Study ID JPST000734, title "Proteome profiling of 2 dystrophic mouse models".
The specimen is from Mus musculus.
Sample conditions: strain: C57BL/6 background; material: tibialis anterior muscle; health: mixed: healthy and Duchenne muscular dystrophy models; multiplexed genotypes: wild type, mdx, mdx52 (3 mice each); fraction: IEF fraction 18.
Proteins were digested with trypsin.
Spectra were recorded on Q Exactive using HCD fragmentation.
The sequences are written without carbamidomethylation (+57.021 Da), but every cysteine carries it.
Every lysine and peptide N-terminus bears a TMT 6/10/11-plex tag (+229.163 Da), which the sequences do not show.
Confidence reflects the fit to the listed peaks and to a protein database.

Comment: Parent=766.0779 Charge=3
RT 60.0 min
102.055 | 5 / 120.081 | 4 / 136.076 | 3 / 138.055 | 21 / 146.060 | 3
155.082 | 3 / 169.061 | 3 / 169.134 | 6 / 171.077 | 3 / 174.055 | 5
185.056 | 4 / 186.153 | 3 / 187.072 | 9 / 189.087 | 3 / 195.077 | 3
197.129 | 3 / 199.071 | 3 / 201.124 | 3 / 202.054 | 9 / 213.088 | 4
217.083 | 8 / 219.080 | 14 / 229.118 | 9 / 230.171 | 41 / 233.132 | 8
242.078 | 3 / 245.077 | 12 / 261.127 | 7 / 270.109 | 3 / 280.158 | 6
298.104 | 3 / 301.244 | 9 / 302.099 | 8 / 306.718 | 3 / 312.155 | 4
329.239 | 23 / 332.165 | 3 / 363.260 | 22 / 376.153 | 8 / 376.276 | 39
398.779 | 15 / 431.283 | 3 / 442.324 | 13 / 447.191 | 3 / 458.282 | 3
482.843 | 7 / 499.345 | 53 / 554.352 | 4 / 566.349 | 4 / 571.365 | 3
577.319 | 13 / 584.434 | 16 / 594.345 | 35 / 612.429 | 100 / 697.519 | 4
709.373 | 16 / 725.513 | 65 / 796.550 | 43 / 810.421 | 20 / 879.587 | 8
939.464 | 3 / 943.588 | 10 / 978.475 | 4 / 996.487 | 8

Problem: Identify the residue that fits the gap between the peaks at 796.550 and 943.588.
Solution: With a residue mass of 147.035, methionine (M) with oxidation matches the gap of 147.038.

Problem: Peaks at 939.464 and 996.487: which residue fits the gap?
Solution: The gap amounts to 57.023; the matching residue is glycine (G) at residue mass 57.021.

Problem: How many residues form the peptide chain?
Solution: 16 amino acid residues.

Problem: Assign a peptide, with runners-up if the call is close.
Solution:
#1 VLGILAM[Oxidation]IDEGETDW[Dioxidation]K 0.90

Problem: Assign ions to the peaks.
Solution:
612.429	b4
725.513	b5
499.345	b3
796.550	b6
230.171	tag ion
376.276	y1
594.345	y2
329.239	b1
810.421	y4
709.373	y3
584.434	a4
219.080	int. AM[Oxidation]
442.324	b2
577.319	y2-NH3
245.077	int. DE
943.588	b7
229.118	int. ID
187.072	int. EG
301.244	a1
376.153	int. M[Oxidation]ID
217.083	int. TD
996.487	y6
233.132	int. M[Oxidation]I-CO
302.099	int. DEG
879.587	b7-CH4SO
261.127	int. M[Oxidation]I
102.055	E immonium
697.519	a5
978.475	y6-H2O
939.464	y5
332.165	int. LAM[Oxidation]
201.124	int. ID-CO
447.191	int. AM[Oxidation]ID
169.061	int. EG-H2O
189.087	int. TD-CO
199.071	int. TD-H2O